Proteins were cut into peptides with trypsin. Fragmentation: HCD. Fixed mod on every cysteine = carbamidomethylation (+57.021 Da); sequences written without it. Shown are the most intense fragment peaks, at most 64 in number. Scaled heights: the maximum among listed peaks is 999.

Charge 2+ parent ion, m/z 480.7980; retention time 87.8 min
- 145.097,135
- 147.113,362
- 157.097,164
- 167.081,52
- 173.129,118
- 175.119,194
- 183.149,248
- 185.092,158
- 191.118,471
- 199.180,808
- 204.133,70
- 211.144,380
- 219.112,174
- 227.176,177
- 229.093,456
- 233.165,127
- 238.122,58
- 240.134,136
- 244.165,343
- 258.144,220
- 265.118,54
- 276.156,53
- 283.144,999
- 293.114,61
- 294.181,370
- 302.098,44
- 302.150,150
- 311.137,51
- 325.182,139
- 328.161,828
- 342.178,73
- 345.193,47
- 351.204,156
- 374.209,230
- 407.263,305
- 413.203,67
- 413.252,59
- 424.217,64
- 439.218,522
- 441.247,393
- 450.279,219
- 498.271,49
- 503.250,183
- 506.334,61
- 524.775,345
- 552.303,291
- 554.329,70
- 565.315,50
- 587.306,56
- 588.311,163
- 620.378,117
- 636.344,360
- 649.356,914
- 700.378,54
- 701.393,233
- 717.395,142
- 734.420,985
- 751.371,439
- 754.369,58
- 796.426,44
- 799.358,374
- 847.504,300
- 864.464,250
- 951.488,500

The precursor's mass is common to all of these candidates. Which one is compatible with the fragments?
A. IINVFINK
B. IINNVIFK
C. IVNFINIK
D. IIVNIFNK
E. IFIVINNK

The answer is IINNVIFK, option B.

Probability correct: 99%
Assigned peaks:
* 147.113 = y1
* 199.180 = a2
* 227.176 = b2
* 294.181 = y2
* 328.161 = int. NNV
* 342.178 = int. INN
* 407.263 = y3
* 441.247 = int. INNV
* 506.334 = y4
* 554.329 = b5
* 620.378 = y5
* 717.395 = y6-NH3
* 734.420 = y6
* 847.504 = y7